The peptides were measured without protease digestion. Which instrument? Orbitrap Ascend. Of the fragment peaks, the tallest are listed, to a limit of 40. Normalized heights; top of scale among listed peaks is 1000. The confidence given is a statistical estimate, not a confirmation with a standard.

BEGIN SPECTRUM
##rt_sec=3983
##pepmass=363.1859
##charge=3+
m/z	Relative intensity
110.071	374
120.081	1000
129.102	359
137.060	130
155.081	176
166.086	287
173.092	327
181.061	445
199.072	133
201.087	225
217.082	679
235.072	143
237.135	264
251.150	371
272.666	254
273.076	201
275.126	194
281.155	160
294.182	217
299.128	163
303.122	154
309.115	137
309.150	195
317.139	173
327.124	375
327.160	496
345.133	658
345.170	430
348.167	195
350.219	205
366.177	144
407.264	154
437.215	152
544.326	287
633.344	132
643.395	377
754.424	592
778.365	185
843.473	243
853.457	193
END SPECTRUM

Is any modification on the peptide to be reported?
No modification to report.

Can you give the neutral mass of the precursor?
First m/z − 1.00728, then × 3: 1086.536 Da.

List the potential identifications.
{"DEAEVHLKF": 0.99}

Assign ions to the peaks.
110.07 → imm. H
120.08 → imm. F
166.09 → y1
217.08 → a2
272.67 → y4++
294.18 → y2
348.17 → int EVH-H2O
350.22 → int VHL
366.18 → int EVH
407.26 → y3
437.22 → int AEVH
544.33 → y4
643.40 → y5
754.42 → y6-H2O
843.47 → y7

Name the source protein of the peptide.
Growth arrest-specific protein 7 (GAS7, O60861), residues 284 to 292.

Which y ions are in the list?
y1, y2, y3, y4, y5 and y7.

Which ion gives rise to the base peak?
m/z 120.081 is labelled imm. F, which refers to the immonium ion of phenylalanine.

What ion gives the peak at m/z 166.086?
The peak at m/z 166.086 is assigned to y1, which represents the last residue (F), charge 1+.